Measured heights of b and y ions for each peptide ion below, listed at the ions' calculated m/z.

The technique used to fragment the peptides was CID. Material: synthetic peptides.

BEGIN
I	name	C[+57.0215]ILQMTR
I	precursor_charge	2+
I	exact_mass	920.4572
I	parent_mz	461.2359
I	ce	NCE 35
m/z	RelativeIntensity	assignment
175.119	5	y1+
274.122	32	b2+
276.167	7	y2+
387.206	15	b3+
407.207	24	y3+
515.265	7	b4+
535.266	29	y4+
646.305	2	b5+
648.350	100	y5+
END

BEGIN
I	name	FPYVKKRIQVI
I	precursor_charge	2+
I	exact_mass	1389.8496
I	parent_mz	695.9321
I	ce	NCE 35
m/z	RelativeIntensity	assignment
245.128	3	b2+
378.758	3	y6++
382.229	7	b6++
408.192	21	b3+
442.806	9	y7++
460.279	1	b7++
492.340	9	y8++
507.260	19	b4+
516.821	12	b8++
573.872	49	y9++
580.851	32	b9++
622.398	56	y10++
628.414	27	y5+
630.385	100	b10++
635.355	12	b5+
756.509	31	y6+
763.450	3	b6+
884.604	32	y7+
919.551	5	b7+
983.672	17	y8+
1032.635	4	b8+
1146.736	13	y9+
1160.694	3	b9+
1259.762	3	b10+
END

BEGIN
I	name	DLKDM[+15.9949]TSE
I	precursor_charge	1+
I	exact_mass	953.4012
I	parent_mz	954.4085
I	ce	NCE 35
m/z	RelativeIntensity	assignment
336.140	2	y3+
357.213	3	b3+
472.240	22	b4+
483.176	4	y4+
598.202	11	y5+
619.276	24	b5+
720.323	41	b6+
726.297	54	y6+
807.355	44	b7+
839.382	100	y7+
END

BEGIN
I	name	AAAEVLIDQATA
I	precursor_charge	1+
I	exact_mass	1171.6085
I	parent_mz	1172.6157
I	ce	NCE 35
m/z	RelativeIntensity	assignment
442.230	1	b5+
555.314	10	b6+
618.309	2	y6+
668.398	21	b7+
731.393	4	y7+
783.425	9	b8+
911.483	26	b9+
982.520	100	b10+
1083.568	67	b11+
END